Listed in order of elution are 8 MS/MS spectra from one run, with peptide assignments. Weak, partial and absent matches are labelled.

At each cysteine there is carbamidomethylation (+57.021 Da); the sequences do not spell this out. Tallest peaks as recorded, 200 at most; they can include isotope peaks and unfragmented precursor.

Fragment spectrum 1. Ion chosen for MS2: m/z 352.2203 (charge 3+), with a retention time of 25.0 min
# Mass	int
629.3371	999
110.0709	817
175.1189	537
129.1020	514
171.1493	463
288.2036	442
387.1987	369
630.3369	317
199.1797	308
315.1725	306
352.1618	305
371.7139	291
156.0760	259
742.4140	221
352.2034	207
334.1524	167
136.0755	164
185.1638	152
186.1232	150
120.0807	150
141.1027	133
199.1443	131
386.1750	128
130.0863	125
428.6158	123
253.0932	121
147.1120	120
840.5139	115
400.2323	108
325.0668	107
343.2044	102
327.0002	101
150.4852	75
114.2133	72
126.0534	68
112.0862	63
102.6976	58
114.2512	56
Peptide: not identified

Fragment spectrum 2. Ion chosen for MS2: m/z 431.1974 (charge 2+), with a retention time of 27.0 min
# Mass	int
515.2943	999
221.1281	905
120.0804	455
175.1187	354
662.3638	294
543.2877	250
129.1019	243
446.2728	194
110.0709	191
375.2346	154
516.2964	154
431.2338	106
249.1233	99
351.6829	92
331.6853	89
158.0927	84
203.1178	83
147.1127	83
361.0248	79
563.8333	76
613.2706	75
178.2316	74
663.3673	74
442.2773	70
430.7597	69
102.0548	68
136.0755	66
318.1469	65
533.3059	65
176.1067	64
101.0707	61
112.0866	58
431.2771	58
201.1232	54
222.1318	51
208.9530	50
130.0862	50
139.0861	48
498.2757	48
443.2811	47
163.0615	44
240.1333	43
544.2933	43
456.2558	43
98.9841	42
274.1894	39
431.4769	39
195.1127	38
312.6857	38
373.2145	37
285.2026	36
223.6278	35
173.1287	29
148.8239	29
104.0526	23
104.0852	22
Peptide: none found

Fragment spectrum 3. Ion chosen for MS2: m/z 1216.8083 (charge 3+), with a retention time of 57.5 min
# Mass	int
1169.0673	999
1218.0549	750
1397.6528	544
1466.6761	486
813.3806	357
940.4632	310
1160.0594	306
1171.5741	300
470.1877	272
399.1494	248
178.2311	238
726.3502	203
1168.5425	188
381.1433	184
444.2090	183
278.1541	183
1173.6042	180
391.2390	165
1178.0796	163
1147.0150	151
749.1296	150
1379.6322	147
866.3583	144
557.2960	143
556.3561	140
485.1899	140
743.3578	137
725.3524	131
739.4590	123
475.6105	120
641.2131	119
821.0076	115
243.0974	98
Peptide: unidentified

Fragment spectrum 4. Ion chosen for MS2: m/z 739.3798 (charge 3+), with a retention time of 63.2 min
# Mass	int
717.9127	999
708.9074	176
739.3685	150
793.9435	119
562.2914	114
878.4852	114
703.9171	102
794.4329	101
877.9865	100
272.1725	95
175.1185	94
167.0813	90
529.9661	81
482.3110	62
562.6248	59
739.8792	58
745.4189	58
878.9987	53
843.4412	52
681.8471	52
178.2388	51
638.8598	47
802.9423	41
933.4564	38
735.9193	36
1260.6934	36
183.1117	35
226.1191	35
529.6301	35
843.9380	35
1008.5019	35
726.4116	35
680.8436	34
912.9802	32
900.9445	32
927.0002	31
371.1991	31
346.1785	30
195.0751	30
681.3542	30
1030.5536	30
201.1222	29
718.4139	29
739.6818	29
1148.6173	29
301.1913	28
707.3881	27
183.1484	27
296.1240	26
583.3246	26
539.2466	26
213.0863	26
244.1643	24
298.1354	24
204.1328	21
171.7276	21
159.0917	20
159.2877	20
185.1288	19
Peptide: VTYPAPPQVPPTRYS[+79.9663]PIPR (confidence 90%); or VTYPAPPQVPPT[+79.9663]RYSPIPR (confidence 5%)
The peaks do not settle the modification site.
Modified residues: phosphorylation on S15; Molecular formula: C100H155N26O29P; Calculated mass: 2215.1191 Da; Error: -0.7 ppm; Intensity explained: 22%; Species: Mus musculus
Assignments, taking the likeliest candidate:
- y1, 175.1185
- b2-H2O, 183.1117
- b2, 201.1222
- y2, 272.1725
- b3-H2O, 346.1785
- y4, 482.3110
- y10-H3PO4++, 583.3246
- y11++, 681.8471
- y13-H3PO4++, 745.4189
- y14-H3PO4++, 793.9435
- y16-H3PO4++, 877.9865
- y16-H3PO4++ iso1, 878.4852
- y17++, 1008.5019

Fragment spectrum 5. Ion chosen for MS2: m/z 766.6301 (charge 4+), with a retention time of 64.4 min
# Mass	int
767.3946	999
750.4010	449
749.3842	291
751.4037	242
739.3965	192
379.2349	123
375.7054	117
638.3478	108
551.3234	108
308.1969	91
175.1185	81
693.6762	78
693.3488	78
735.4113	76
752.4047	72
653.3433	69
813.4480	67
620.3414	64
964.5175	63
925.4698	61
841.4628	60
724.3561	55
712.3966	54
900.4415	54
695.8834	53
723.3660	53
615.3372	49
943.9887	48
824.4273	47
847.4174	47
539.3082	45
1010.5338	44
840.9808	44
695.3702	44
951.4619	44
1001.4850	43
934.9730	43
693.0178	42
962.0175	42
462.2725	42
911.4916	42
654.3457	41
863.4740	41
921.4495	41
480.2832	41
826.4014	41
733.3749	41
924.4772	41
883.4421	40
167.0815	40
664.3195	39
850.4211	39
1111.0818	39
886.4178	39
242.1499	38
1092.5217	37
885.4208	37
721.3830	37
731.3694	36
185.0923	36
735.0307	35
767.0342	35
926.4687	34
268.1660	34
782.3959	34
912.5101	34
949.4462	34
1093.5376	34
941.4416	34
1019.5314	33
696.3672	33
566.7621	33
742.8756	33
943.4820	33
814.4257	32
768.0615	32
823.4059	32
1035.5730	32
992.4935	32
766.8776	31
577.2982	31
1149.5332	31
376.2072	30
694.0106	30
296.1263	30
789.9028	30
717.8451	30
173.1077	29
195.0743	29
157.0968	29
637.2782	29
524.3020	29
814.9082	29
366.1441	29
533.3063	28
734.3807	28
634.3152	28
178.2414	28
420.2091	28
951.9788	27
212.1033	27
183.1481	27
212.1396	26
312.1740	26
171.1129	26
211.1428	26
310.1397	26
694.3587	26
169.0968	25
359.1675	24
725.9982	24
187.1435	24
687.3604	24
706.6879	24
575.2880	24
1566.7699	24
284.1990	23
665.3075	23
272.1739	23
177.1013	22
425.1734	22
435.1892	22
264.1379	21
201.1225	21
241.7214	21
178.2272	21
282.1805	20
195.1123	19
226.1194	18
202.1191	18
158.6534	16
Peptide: LAT[+79.9663]PEDKQDIDKQYVGFATLPNQVHR (confidence 70%); or LATPEDKQDIDKQY[+79.9663]VGFATLPNQVHR (confidence 20%)
The peaks do not settle the modification site.
Species: Mus musculus
Assignments, taking the likeliest candidate:
- y1, 175.1185
- b3-H3PO4, 268.1660
- y2, 312.1740
- b3, 366.1441
- y6++, 375.7054
- y6++ iso1, 376.2072
- y4, 539.3082
- y11++, 620.3414
- y5, 653.3433
- y5 iso1, 654.3457
- y6-NH3, 733.3749
- y6-NH3 iso1, 734.3807
- y13-NH3++, 742.8756
- y6, 750.4010
- y6 iso1, 751.4037
- y6 iso2, 752.4047
- y7, 863.4740
- b16++, 941.4416
- y8, 964.5175
- b18-H3PO4++, 1001.4850
- y9, 1035.5730
- b19-NH3++, 1092.5217

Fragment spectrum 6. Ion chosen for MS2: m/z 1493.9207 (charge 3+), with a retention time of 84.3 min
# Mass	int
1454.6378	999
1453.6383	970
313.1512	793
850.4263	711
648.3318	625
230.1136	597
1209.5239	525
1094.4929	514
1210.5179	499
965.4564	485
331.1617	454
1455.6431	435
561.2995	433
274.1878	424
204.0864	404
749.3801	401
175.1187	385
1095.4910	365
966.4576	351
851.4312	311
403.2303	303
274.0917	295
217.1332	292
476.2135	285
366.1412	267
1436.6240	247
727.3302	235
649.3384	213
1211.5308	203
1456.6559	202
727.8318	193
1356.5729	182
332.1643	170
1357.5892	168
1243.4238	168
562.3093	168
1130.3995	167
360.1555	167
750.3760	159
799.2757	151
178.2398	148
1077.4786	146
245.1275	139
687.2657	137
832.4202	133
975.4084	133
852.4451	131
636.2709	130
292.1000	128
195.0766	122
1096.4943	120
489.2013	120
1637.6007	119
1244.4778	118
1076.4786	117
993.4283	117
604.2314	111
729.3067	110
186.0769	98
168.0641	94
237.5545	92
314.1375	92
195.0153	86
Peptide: TQTYPTDWSDDES[+79.9663]NNPFSSTDANGDSNPFDEDTTSGTEVR (confidence 20%); or TQTYPTDWSDDESNNPFSSTDANGDS[+79.9663]NPFDEDTTSGTEVR (confidence 20%); or TQTYPTDWS[+79.9663]DDESNNPFSSTDANGDSNPFDEDTTSGTEVR (confidence 15%); or TQTYPTDWSDDESNNPFS[+79.9663]STDANGDSNPFDEDTTSGTEVR (confidence 10%)
The peaks do not settle the modification site.
Assignments, taking the likeliest candidate:
- y1, 175.1187
- internal-PF-CO, 217.1332
- b2, 230.1136
- internal-PF, 245.1275
- y2, 274.1878
- b3-H2O, 313.1512
- b3-NH3, 314.1375
- b3, 331.1617
- b3 iso1, 332.1643
- internal-PFD, 360.1555
- y3, 403.2303
- b4-H2O, 476.2135
- internal-PFDE, 489.2013
- y5, 561.2995
- y6, 648.3318
- y6 iso1, 649.3384
- y13++, 727.3302
- y13++ iso1, 727.8318
- y7, 749.3801
- y8-H2O, 832.4202
- y8, 850.4263
- y8 iso1, 851.4312
- y9, 965.4564
- y9 iso1, 966.4576
- b8, 993.4283
- y10-H2O, 1076.4786
- y10-NH3, 1077.4786
- y10, 1094.4929
- y10 iso1, 1095.4910
- y10 iso2, 1096.4943
- y11, 1209.5239
- y11 iso1, 1210.5179
- y11 iso2, 1211.5308
- y13-NH3, 1436.6240
- y13, 1453.6383
- y13 iso1, 1454.6378
- y13 iso2, 1455.6431
- y13 iso3, 1456.6559

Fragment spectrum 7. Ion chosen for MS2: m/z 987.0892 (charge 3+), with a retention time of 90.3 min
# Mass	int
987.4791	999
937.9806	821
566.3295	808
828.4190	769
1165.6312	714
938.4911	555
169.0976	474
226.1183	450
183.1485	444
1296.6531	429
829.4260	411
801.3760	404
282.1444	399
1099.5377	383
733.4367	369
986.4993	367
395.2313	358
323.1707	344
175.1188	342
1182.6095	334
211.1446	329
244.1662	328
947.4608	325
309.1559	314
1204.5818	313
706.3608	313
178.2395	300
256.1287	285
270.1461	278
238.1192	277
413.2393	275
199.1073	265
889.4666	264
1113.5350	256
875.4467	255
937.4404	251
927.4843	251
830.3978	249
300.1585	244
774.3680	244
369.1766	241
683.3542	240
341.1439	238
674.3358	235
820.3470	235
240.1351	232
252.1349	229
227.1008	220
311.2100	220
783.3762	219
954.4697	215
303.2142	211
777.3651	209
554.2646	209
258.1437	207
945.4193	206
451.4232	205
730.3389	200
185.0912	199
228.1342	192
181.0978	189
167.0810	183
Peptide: no reliable match

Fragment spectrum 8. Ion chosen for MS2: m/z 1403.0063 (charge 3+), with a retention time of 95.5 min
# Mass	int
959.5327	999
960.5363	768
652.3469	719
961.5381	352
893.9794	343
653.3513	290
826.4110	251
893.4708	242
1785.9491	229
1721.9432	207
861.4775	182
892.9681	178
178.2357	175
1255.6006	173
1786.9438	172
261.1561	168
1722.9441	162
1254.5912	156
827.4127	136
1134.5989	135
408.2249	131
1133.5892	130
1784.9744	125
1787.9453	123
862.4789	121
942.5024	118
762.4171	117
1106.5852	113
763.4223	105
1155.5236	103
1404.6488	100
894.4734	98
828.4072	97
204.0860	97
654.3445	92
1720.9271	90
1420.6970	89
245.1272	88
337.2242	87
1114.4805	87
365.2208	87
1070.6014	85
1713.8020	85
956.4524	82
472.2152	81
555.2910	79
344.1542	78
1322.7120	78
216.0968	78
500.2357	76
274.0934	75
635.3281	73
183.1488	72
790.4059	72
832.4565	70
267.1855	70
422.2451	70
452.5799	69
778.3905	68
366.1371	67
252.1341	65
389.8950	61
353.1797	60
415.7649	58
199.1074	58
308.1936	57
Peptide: SQQQKPEEEAVSSSQS[+79.9663]PTATEIPGPLGSGLM[+15.9949]PPLPFFNK (confidence 50%); or SQQQKPEEEAVSSS[+79.9663]QSPTATEIPGPLGSGLM[+15.9949]PPLPFFNK (confidence 10%); or SQQQKPEEEAVSS[+79.9663]SQSPTATEIPGPLGSGLM[+15.9949]PPLPFFNK (confidence 10%); or SQQQKPEEEAVS[+79.9663]SSQSPTATEIPGPLGSGLM[+15.9949]PPLPFFNK (confidence 5%)
The peaks do not settle the modification site.
Assignments, taking the likeliest candidate:
- internal-PT, 199.1074
- b2, 216.0968
- internal-PF, 245.1272
- internal-PGP, 252.1341
- y2, 261.1561
- b3, 344.1542
- internal-IPGP, 365.2208
- y3, 408.2249
- b4, 472.2152
- internal-PTATE, 500.2357
- y4, 555.2910
- y5-NH3, 635.3281
- y5, 652.3469
- y5 iso1, 653.3513
- b7, 826.4110
- b7 iso1, 827.4127
- y17++, 892.9681
- y17++ iso1, 893.4708
- y17++ iso2, 893.9794
- y17++ iso3, 894.4734
- y8-NH3, 942.5024
- y8, 959.5327
- y8 iso1, 960.5363
- y8 iso2, 961.5381
- y9, 1106.5852
- b10, 1155.5236
- b11, 1254.5912
- b11 iso1, 1255.6006

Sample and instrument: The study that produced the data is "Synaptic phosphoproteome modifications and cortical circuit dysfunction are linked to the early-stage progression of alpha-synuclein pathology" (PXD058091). organism=Mus musculus. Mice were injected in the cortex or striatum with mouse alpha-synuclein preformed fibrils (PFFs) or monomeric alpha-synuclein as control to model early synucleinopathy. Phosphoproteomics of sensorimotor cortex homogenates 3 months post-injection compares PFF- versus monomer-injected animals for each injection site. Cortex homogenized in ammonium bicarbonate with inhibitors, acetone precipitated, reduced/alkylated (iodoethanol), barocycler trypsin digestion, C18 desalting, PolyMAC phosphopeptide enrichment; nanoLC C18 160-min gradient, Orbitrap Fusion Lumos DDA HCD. Proteolysis was carried out with trypsin. MS/MS on Orbitrap Fusion Lumos, fragmentation by HCD.